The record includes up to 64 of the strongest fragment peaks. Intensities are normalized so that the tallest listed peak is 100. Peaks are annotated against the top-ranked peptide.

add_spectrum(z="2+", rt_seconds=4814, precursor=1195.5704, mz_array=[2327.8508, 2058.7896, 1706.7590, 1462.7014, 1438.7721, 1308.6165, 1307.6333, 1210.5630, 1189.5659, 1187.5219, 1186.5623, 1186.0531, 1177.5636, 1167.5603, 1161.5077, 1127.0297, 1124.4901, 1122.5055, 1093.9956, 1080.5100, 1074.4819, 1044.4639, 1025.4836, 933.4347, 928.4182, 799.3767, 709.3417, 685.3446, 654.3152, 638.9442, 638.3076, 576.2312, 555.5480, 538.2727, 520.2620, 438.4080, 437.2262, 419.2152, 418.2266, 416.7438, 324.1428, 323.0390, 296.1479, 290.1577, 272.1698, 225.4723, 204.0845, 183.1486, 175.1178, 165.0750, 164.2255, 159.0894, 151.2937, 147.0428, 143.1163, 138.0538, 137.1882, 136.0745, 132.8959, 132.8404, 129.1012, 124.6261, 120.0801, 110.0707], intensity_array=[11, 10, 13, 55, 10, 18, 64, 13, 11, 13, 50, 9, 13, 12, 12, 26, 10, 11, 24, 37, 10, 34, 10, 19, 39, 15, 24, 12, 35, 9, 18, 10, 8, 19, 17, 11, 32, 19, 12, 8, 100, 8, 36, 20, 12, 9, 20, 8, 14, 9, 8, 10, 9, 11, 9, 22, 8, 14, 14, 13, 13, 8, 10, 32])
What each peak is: 418.23 (y4); 638.31 (y6); 709.34 (y7); 933.43 (y9); 1080.51 (y10); 1462.70 (y13); 1127.03 (y19^2); 324.14 (b2); 437.23 (b3); 538.27 (b4); 685.34 (b5); 799.38 (b6); 928.42 (b7); 1025.48 (b8); 1044.46 (b17^2); 1094.00 (b18^2); 1122.51 (b19^2); 129.10 (y1-H2O); 419.22 (b3-H2O); 520.26 (b4-H2O); 296.15 (a2); 1186.56 (precursor-H2O^2); 110.07 (imm. H); 120.08 (imm. F); 136.07 (imm. Y); 159.09 (imm. W)
Rank 1: HWITFNEPWVFSHAGYDVGK
Chance of being right: 99%
Modified residues: none
Molecular formula: C115H152N28O29
Monoisotopic mass: 2389.1280 Da
Precursor mass error: -0.7 ppm
Bond coverage: 16 of 19
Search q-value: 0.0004

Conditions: The biological material was derived from Arabidopsis thaliana. The sample: material: seedling; treatment: dexamethasone (DEX); dose: 10 uM; time: 6 h; medium: Murashige and Skoog medium; extract: ubiquitin remnant (K-ε-GG) peptide immunoprecipitation. Proteins were subjected to digestion with trypsin. These are HCD spectra acquired on Q Exactive Plus.